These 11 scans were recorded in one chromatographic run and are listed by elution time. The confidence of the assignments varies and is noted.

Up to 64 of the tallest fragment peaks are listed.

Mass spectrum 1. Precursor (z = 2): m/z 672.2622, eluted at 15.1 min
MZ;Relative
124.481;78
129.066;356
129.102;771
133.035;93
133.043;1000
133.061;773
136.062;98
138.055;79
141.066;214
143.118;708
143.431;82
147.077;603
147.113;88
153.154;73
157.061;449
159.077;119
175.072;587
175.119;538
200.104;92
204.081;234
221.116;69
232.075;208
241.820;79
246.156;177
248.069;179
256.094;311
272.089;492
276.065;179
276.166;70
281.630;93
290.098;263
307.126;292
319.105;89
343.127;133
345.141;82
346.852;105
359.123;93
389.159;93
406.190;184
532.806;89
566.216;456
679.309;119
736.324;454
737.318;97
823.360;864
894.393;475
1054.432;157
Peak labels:
m/z 175.119: y1+
m/z 246.156: y2+
m/z 406.190: y3+
m/z 566.216: y4+
m/z 679.309: y5+
m/z 736.324: y6+
m/z 823.360: y7+
m/z 894.393: y8+
m/z 1054.432: y9+
m/z 175.072: b2+
m/z 290.098: b3+
m/z 389.159: y3-NH3+
m/z 157.061: b2-H2O+
m/z 272.089: b3-H2O+
m/z 147.077: a2+
m/z 141.066: internal AS-H2O
m/z 159.077: internal AS
m/z 204.081: internal C[Carbamidomethyl]A-CO
m/z 232.075: internal C[Carbamidomethyl]A
m/z 248.069: internal DC[Carbamidomethyl]-CO
m/z 276.065: internal DC[Carbamidomethyl]
m/z 133.043: Imm-C(cam)
Best match: SSDC[Carbamidomethyl]ASGLC[Carbamidomethyl]C[Carbamidomethyl]AR, 0.99

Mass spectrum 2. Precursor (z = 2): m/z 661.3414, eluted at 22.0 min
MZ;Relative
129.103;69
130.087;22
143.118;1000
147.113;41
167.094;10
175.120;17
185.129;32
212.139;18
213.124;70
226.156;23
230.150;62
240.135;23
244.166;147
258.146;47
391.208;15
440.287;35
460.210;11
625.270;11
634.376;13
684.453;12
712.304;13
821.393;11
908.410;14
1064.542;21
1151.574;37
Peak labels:
m/z 147.113: y1+
m/z 244.166: y2+
m/z 1064.542: y9+
m/z 258.146: b2+
m/z 129.103: y1-H2O+
m/z 130.087: y1-NH3+
m/z 226.156: y2-H2O+
m/z 240.135: b2-H2O+
m/z 230.150: a2+
Best match: KEEKPAEEHPK, 0.90

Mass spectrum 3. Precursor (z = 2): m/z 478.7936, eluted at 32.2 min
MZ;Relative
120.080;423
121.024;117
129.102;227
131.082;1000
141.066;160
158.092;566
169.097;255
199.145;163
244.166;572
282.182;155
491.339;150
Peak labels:
m/z 244.166: y2+
m/z 129.102: y1-H2O+
Best match: KVIEDKPK, 0.60

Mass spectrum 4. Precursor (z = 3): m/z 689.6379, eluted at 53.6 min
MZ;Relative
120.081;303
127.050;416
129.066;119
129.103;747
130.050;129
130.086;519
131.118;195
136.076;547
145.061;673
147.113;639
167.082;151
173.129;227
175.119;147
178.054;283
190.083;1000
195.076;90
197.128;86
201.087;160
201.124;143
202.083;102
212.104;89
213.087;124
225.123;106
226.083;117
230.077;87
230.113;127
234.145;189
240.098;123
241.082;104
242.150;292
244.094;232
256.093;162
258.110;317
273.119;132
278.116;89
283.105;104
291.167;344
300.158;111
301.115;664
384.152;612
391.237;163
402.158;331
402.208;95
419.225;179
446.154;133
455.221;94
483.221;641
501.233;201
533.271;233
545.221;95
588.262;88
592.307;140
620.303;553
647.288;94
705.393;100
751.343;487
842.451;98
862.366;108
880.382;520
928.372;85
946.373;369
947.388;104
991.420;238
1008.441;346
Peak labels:
m/z 147.113: y1+
m/z 234.145: y2+
m/z 291.167: y3+
m/z 419.225: y4+
m/z 533.271: y5+
m/z 620.303: y6+
m/z 751.343: y7+
m/z 880.382: y8+
m/z 1008.441: y9+
m/z 301.115: b3+
m/z 402.158: b4+
m/z 501.233: b5+
m/z 588.262: b6+
m/z 946.373: b9+
m/z 129.103: y1-H2O+
m/z 130.086: y1-NH3+
m/z 862.366: y8-H2O+
m/z 991.420: y9-NH3+
m/z 283.105: b3-H2O+
m/z 384.152: b4-H2O+
m/z 483.221: b5-H2O+
m/z 928.372: b9-H2O+
m/z 145.061: a2+
m/z 273.119: a3+
m/z 173.129: internal TV-CO
m/z 201.124: internal TV
m/z 202.083: internal SN
m/z 212.104: internal QT-H2O
m/z 230.077: internal DN
m/z 230.113: internal QT
m/z 240.098: internal QE-H2O
m/z 242.150: internal LQ
m/z 244.094: internal DQ
m/z 258.110: internal QE
m/z 446.154: internal SDNE
Best match: GDQTVSDNELQEMSNQGSK, 0.99

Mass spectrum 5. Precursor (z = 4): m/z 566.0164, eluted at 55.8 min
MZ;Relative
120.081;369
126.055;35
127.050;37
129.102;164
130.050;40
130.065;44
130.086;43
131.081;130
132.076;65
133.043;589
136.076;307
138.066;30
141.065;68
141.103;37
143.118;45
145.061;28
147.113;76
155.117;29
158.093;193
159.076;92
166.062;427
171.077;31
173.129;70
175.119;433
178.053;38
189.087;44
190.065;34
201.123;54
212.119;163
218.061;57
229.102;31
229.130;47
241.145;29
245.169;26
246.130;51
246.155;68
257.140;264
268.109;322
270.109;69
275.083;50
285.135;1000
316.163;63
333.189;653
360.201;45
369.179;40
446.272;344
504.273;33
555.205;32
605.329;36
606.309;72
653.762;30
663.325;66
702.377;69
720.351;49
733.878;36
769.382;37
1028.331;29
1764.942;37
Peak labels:
m/z 175.119: y1+
m/z 246.155: y2+
m/z 333.189: y3+
m/z 446.272: y4+
m/z 606.309: y5+
m/z 663.325: y6+
m/z 720.351: y7+
m/z 285.135: b2+
m/z 158.093: y1-NH3+
m/z 229.130: y2-NH3+
m/z 316.163: y3-NH3+
m/z 257.140: a2+
m/z 131.081: internal GT-CO
m/z 141.065: internal GT-H2O
m/z 159.076: internal GT
m/z 173.129: internal IS-CO
m/z 190.065: internal GC[Carbamidomethyl]-CO
m/z 201.123: internal IS
m/z 218.061: internal GC[Carbamidomethyl]
m/z 270.109: internal PGD
m/z 275.083: internal GGC[Carbamidomethyl]
m/z 369.179: internal PGDV
m/z 120.081: Imm-F
m/z 133.043: Imm-C(cam)
m/z 136.076: Imm-Y
Best match: FHPGDVIYHTTDGTGGC[Carbamidomethyl]ISAR, 0.90

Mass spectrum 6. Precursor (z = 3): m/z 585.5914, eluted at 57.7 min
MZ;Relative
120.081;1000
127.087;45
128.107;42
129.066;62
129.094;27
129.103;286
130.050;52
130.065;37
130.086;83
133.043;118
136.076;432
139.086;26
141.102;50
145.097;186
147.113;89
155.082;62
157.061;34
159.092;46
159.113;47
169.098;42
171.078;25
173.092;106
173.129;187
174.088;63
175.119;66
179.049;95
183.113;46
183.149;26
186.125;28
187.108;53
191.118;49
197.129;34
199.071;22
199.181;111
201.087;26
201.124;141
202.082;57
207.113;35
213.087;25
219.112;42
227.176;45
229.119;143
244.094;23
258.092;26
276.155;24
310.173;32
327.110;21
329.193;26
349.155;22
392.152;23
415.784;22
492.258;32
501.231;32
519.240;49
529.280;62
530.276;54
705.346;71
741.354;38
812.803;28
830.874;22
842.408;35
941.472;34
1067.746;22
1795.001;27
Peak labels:
m/z 147.113: y1+
m/z 276.155: y2+
m/z 519.240: y4+
m/z 705.346: y6+
m/z 202.082: b2+
m/z 349.155: b3+
m/z 129.103: y1-H2O+
m/z 130.086: y1-NH3+
m/z 501.231: y4-H2O+
m/z 174.088: a2+
m/z 120.081: Imm-F
m/z 133.043: Imm-C(cam)
Best match: NSFEDPC[Carbamidomethyl]SLSVENEK, 0.90

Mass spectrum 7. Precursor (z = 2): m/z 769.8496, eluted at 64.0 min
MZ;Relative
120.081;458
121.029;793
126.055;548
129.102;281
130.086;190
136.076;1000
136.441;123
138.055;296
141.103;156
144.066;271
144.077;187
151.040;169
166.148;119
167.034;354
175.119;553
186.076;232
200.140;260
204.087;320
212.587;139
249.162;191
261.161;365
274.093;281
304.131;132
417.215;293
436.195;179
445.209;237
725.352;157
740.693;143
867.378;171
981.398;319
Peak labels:
m/z 175.119: y1+
m/z 436.195: y3+
m/z 867.378: y7+
m/z 981.398: y8+
m/z 445.209: b4+
m/z 304.131: a3+
m/z 417.215: a4+
m/z 136.076: Imm-Y
Best match: [Gln->pyro-Glu]-QGYILNSDQTTC[Carbamidomethyl]R, 0.90

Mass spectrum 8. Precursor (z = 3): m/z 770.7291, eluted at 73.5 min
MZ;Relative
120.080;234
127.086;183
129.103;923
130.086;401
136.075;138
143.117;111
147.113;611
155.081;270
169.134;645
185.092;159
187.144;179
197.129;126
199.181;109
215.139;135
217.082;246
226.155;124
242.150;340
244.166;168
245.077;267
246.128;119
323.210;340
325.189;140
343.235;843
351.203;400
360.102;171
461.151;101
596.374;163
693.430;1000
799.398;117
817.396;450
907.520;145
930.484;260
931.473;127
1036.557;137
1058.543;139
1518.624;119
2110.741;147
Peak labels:
m/z 147.113: y1+
m/z 343.235: y3+
m/z 596.374: y6+
m/z 693.430: y7+
m/z 907.520: y9+
m/z 1036.557: y10+
m/z 817.396: b7+
m/z 930.484: b8+
m/z 1058.543: b9+
m/z 129.103: y1-H2O+
m/z 130.086: y1-NH3+
m/z 799.398: b7-H2O+
m/z 127.086: internal PG-CO
m/z 155.081: internal PG
m/z 169.134: internal VP-CO
m/z 187.144: internal TI-CO
m/z 197.129: internal VP
m/z 215.139: internal TI
m/z 217.082: internal ES
m/z 242.150: internal IQ
m/z 245.077: internal DE
m/z 351.203: internal VPGP
m/z 360.102: internal DED
m/z 461.151: internal TDED
Best match: KESEETIIQTDEDVPGPVPVK, 0.90

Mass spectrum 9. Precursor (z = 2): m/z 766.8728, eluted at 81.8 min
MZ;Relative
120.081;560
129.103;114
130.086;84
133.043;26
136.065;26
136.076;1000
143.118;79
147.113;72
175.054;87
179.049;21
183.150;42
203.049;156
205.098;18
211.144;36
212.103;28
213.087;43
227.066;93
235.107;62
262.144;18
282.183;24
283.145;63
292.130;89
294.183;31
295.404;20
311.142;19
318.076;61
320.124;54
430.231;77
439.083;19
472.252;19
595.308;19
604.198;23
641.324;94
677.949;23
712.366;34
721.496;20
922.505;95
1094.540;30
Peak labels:
m/z 147.113: y1+
m/z 262.144: y2+
m/z 430.231: y4+
m/z 641.324: y6+
m/z 712.366: y7+
m/z 922.505: y9+
m/z 1094.540: y11+
m/z 292.130: b3+
m/z 129.103: y1-H2O+
m/z 130.086: y1-NH3+
m/z 183.150: internal PL-CO
m/z 205.098: internal FG
m/z 211.144: internal PL
m/z 212.103: internal PN
m/z 213.087: internal DP
m/z 282.183: internal PLA
m/z 283.145: internal YF-CO
m/z 311.142: internal YF
m/z 320.124: internal FGD
m/z 120.081: Imm-F
m/z 136.076: Imm-Y
Best match: AGYFGDPLAPNPADK, 0.99

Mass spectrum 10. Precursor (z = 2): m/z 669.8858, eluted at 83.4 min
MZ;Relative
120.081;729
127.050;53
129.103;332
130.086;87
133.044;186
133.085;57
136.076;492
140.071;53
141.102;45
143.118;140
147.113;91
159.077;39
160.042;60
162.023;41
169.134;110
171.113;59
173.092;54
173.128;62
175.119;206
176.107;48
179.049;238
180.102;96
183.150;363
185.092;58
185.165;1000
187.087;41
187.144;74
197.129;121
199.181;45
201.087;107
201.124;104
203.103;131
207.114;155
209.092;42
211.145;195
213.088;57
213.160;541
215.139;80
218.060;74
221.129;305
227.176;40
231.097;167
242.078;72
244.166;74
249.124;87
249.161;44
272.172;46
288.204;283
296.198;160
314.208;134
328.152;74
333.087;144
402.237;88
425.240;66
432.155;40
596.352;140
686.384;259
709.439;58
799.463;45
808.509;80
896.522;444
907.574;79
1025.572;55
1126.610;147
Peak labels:
m/z 175.119: y1+
m/z 288.204: y2+
m/z 686.384: y6+
m/z 799.463: y7+
m/z 896.522: y8+
m/z 1025.572: y9+
m/z 1126.610: y10+
m/z 213.160: b2+
m/z 314.208: b3+
m/z 296.198: b3-H2O+
m/z 425.240: b4-H2O+
m/z 185.165: a2+
m/z 328.152: internal TEP
Best match: VITEPIPVSDLR, 0.99

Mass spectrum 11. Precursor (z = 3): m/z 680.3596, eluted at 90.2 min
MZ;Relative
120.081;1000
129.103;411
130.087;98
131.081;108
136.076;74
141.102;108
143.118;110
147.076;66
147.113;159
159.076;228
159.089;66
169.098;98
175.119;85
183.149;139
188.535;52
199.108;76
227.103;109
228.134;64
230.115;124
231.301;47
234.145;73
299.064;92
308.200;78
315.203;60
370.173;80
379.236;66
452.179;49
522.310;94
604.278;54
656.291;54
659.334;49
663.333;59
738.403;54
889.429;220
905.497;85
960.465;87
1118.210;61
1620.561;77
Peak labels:
m/z 147.113: y1+
m/z 234.145: y2+
m/z 663.333: y7+
m/z 889.429: y9+
m/z 960.465: y10+
m/z 905.497: y19++
m/z 159.076: b2+
m/z 230.115: b3+
m/z 659.334: b8+
m/z 129.103: y1-H2O+
m/z 130.087: y1-NH3+
m/z 131.081: a2+
m/z 308.200: internal LPP
m/z 379.236: internal ALPP
Best match: TGALSTGALPPLAPEGDSVASK, 0.90

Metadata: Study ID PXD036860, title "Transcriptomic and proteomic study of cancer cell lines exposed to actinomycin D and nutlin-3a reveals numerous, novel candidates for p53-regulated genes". The biological source of the sample is Homo sapiens. The study searches for new candidate p53-regulated genes using cancer cell lines exposed to p53-activating agents. For proteomics, A549 cells were left untreated or treated with actinomycin D plus nutlin-3a, and both cell lysates and conditioned serum-free medium (secretome) were analysed by label-free LC-MS/MS in triplicate. Cleavage enzyme: trypsin. Which instrument and fragmentation? Q Exactive and HCD.